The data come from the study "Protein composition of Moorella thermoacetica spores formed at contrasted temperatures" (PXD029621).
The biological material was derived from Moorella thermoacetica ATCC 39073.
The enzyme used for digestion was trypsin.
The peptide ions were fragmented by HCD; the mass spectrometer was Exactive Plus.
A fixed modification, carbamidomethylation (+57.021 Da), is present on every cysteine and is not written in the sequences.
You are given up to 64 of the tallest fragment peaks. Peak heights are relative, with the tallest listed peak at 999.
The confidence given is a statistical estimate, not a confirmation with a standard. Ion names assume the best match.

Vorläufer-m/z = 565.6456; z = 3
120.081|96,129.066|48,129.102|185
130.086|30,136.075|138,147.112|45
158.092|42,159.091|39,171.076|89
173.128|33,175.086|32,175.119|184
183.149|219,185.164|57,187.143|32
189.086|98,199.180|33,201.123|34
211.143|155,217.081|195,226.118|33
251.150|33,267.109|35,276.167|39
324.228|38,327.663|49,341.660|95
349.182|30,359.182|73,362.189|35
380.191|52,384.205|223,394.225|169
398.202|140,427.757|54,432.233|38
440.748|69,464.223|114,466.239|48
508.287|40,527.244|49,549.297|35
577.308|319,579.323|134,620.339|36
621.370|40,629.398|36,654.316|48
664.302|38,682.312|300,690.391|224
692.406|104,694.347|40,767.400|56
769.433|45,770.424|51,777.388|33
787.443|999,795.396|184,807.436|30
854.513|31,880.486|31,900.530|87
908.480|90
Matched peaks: 175.12 (y1) | 464.22 (y3) | 577.31 (y4) | 690.39 (y5) | 787.44 (y6) | 394.23 (y6^2) | 900.53 (y7) | 217.08 (b2) | 682.31 (b6) | 341.66 (b6^2) | 795.40 (b7) | 398.20 (b7^2) | 908.48 (b8) | 158.09 (y1-NH3) | 359.18 (y2-H2O) | 769.43 (y6-H2O) | 770.42 (y6-NH3) | 527.24 (b5-H2O) | 664.30 (b6-H2O) | 777.39 (b7-H2O) | 189.09 (a2) | 654.32 (a6) | 767.40 (a7) | 880.49 (a8) | 173.13 (int. LS-CO) | 183.15 (int. LP-CO) | 201.12 (int. LS) | 211.14 (int. LP) | 251.15 (int. HL) | 267.11 (int. EH) | 324.23 (int. LLP) | 380.19 (int. EHL) | 466.24 (int. AKEH) | 508.29 (int. KEHL) | 159.09 (imm(W))
ID: TDAKEHLLPLLSW(+15.99)R
Chance of being right: 75%
Measured neutral mass: 1693.915 Da